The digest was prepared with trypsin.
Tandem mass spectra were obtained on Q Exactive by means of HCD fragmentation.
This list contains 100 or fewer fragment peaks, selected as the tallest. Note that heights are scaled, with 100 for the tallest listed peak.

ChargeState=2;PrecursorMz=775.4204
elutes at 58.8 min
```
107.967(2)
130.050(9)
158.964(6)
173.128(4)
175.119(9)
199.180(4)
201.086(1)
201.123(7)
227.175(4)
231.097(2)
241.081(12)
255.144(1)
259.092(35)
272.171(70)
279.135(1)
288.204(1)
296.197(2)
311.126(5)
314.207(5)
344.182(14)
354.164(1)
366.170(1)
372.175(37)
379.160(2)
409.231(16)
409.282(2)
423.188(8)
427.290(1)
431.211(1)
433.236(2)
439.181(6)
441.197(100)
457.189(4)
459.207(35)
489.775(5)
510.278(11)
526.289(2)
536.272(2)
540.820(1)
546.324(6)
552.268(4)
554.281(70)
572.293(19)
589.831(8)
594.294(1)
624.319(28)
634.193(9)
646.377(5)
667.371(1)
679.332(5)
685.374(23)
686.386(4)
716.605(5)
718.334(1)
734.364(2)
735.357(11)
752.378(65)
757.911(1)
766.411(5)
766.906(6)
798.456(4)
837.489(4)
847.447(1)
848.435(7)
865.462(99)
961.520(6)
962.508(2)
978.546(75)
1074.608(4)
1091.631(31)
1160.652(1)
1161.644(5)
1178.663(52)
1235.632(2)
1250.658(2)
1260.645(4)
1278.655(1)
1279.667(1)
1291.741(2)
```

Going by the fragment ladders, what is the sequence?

In neutral form, the 2+ precursor at m/z 775.4204 has a mass of 1548.826 Da.

y ions in order from the C-terminus, measured from water plus a proton (19.018):
y1 175.119: +156.101 = R
y2 272.171: +97.052 = P
y3 409.231: +137.060 = H
y4 510.278: +101.047 = T
y5 624.319: +114.041 = N
y6 752.378: +128.059 = Q
y7 865.462: +113.084 = L/I
y8 978.546: +113.084 = L/I
y9 1091.631: +113.085 = L/I
y10 1178.663: +87.032 = S
y11 1291.741: +113.078 = L/I
What is left from the last y ion to MH+: 258.09 = tentatively E + E

In the b series, reading runs from the N-terminus and begins at a proton (1.007):
b1 130.050: +129.043 = tentatively E
b2 259.092: +129.042 = E
b3 372.175: +113.083 = L/I
b4 459.207: +87.032 = S
b5 572.293: +113.086 = L/I
b6 685.374: +113.081 = L/I
b7 798.456: +113.082 = L/I
b? 1278.655: +480.199 = a stretch of undetermined residues
End of the b ladder to MH+ - H2O: 253.17 = perhaps P + R (order unknown)

So far the sequence reads [129.043]ELSLLLQNTHPR, with masses in place of the unread parts. Mass does not tell L from I, so L stands for either.

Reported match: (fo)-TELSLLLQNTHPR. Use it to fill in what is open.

129.043: (fo)-T, 129.043 by calculation
The whole peptide comes to 1548.826 Da, against 1548.826 measured.

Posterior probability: 0.85
Marked peaks:
175.119 → y1
272.171 → y2
409.231 → y3
510.278 → y4
624.319 → y5
752.378 → y6
865.462 → y7
433.236 → y7²⁺
978.546 → y8
489.775 → y8²⁺
1091.631 → y9
546.324 → y9²⁺
1178.663 → y10
589.831 → y10²⁺
1291.741 → y11
646.377 → y11²⁺
130.050 → b1
259.092 → b2
372.175 → b3
459.207 → b4
572.293 → b5
685.374 → b6
798.456 → b7
1278.655 → b11
255.144 → y2-NH3
734.364 → y6-H2O
735.357 → y6-NH3
847.447 → y7-H2O
848.435 → y7-NH3
961.520 → y8-NH3
1074.608 → y9-NH3
1160.652 → y10-H2O
1161.644 → y10-NH3
241.081 → b2-H2O
354.164 → b3-H2O
441.197 → b4-H2O
554.281 → b5-H2O
667.371 → b6-H2O
1260.645 → b11-H2O
231.097 → a2
344.182 → a3
431.211 → a4
766.411 → p-H2O²⁺
766.906 → p-NH3²⁺
173.128 → int LS-CO
199.180 → int LL-CO
201.123 → int LS
227.175 → int LL
296.197 → int LSL-H2O
314.207 → int LSL
427.290 → int LSLL
1279.667 → b11 isotope